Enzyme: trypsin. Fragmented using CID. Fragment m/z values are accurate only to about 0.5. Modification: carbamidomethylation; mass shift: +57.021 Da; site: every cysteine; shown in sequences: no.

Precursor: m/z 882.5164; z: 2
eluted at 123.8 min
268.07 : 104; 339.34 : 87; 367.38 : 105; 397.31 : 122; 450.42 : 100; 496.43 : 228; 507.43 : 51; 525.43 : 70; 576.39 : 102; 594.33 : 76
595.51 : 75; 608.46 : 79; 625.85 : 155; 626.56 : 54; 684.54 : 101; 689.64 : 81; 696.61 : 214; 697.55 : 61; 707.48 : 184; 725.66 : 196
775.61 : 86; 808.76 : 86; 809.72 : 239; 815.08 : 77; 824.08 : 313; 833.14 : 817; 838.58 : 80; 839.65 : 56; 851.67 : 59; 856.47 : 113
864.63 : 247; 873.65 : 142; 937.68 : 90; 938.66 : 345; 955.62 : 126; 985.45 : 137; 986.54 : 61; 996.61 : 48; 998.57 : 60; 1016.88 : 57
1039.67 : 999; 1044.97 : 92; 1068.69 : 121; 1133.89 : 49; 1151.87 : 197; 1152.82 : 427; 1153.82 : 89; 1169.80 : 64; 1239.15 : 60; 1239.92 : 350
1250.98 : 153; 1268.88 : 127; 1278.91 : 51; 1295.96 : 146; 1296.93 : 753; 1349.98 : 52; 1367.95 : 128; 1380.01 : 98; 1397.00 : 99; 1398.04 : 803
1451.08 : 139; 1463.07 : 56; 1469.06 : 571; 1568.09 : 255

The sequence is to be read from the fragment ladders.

Precursor at m/z 882.5164 and 2+, hence neutral mass 1763.018 Da.

y-ion ladder, read starting at the C-terminus, from H2O plus a proton (19.018):
y? 397.31: +378.29 = residues left unassigned
y? 496.43: +99.12 = V
y? 696.61: +200.18 = a gap (could be A + E, or L/I + S, or T + V, in either order)
y? 809.72: +113.11 = L/I
y? 938.66: +128.94 = E
y? 1039.67: +101.01 = T
y? 1152.82: +113.15 = L/I
y? 1239.92: +87.10 = S
y? 1296.93: +57.01 = G
y? 1398.04: +101.11 = T
y? 1469.06: +71.02 = A
y? 1568.09: +99.03 = V
Gap from the last y ion to MH+: 195.94 = a gap (could be P + V, in either order)

b series | from N-terminus | start H+ (1.007):
b? 367.38: +366.37 = residues left unassigned
b? 525.43: +158.05 = a gap (could be A + S, or G + T, in either order)
b? 725.66: +200.23 = a gap (could be A + E, or L/I + S, or T + V, in either order)
b? 955.62: +229.96 = a gap (could be D + D, or E + T, or M + V, in either order)
b? 1068.69: +113.07 = L/I
b? 1169.80: +101.11 = T
b? 1268.88: +99.08 = V
b? 1367.95: +99.07 = V
Step from the last b ion to MH+ less water: 378.06 = residues left unassigned

Combined: (195.94 Da)VATGSLTELTVV(378.29 Da). These steps give only the mass of each gap. L = Leu or Ile.

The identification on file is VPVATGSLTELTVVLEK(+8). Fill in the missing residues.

195.94: VP, 196.121 by calculation
378.29: LEK(+8), 378.236 by calculation
Whole peptide: calculated 1763.017 Da, measured 1763.018.

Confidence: 99%
Peak labels: y3 (397.31); y4 (496.43); y6 (696.61); y7 (809.72); y8 (938.66); y9 (1039.67); y10 (1152.82); y11 (1239.92); y12 (1296.93); y13 (1398.04); y14 (1469.06); y15 (1568.09); y16^2 (833.14); b4 (367.38); b6 (525.43); b8 (725.66); b10 (955.62); b11 (1068.69); b12 (1169.80); b13 (1268.88); b14 (1367.95); y12-H2O (1278.91); y13-H2O (1380.01); y14-H2O (1451.08); y15-H2O^2 (775.61); b5-H2O (450.42); b6-H2O (507.43); b8-H2O (707.48); b10-H2O (937.68); b12-H2O (1151.87); b14-H2O (1349.98); b15-H2O (1463.07); a4 (339.34); precursor-H2O^2 (873.65); y10+i (1153.82)